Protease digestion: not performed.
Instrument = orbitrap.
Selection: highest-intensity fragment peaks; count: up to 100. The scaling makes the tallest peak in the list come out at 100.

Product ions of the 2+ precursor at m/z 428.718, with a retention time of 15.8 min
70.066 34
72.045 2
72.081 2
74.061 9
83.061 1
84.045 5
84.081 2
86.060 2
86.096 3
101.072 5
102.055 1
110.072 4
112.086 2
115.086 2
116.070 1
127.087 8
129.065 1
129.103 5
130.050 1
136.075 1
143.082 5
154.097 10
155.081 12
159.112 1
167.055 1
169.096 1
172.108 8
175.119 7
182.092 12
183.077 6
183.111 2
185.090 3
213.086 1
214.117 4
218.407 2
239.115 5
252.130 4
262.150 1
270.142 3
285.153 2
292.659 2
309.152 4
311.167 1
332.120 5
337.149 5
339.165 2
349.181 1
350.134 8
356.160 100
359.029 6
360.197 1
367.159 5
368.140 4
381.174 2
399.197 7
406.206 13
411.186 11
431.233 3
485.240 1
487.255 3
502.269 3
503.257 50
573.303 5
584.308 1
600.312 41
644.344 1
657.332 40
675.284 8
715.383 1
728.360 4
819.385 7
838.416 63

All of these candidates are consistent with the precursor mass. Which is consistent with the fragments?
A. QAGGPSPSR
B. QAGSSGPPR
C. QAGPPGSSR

Answer: C
b and y ions matched in the spectrum: 5 for A, 4 for B and 9 for C.

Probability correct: 0.99
Ion assignments: 175.119 = y1 | 262.150 = y2 | 349.181 = y3 | 406.206 = y4 | 503.257 = y5 | 252.130 = y5++ | 600.312 = y6 | 657.332 = y7 | 728.360 = y8 | 485.240 = y5-H2O | 182.092 = b2-H2O | 183.077 = b2-NH3 | 239.115 = b3-H2O | 337.149 = b4-NH3 | 101.072 = a1 | 172.108 = a2 | 127.087 = GP-CO internal | 129.065 = AG internal | 155.081 = GP internal | 339.165 = PPGS internal | 70.066 = imm. P | 84.045 = imm. Q-NH3 | 112.086 = imm. R-NH3